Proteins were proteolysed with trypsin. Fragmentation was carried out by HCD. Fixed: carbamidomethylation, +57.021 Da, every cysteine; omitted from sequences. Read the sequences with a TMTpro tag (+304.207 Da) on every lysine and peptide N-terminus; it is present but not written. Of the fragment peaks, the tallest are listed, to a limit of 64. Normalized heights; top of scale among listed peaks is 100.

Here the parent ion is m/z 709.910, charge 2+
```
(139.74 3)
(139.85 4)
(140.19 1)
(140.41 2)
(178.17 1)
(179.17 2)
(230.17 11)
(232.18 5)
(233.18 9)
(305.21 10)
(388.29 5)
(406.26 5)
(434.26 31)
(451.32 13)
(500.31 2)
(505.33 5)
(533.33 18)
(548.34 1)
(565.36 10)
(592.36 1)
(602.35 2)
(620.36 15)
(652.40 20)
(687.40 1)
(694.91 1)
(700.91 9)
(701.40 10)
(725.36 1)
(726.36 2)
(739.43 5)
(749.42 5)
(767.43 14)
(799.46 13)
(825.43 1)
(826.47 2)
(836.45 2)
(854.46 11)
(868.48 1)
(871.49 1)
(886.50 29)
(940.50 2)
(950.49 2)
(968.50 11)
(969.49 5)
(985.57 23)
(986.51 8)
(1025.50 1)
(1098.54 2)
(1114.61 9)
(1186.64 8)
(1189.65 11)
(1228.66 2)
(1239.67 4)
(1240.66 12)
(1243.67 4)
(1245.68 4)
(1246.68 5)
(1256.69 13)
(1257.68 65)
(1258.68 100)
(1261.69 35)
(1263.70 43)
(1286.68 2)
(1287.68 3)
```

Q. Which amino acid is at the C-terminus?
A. Lysine [K].

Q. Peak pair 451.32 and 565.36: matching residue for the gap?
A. The gap comes to 114.04. The residue that fits is asparagine (N), residue mass 114.04.

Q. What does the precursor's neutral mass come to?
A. Evaluating 2 × (m/z − 1.00728) gives 1417.805 Da.

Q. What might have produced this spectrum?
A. EVSFSNK
Estimated probability: 99%

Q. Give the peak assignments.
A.
434.26,b1
886.50,y5
985.57,y6
652.40,y3
533.33,b2
620.36,b3
767.43,b4
451.32,y1
799.46,y4
968.50,b6
854.46,b5
565.36,y2
701.40,p-NH3^2
305.21,cleaved tag
700.91,p-H2O^2
505.33,a2
749.42,b4-H2O
739.43,a4
406.26,a1
836.45,b5-H2O
602.35,b3-H2O
950.49,b6-H2O
940.50,a6
548.34,y2-NH3
592.36,a3
868.48,y5-H2O

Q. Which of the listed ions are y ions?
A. y1, y2, y3, y4, y5 and y6.

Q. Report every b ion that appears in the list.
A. b1, b2, b3, b4, b5 and b6.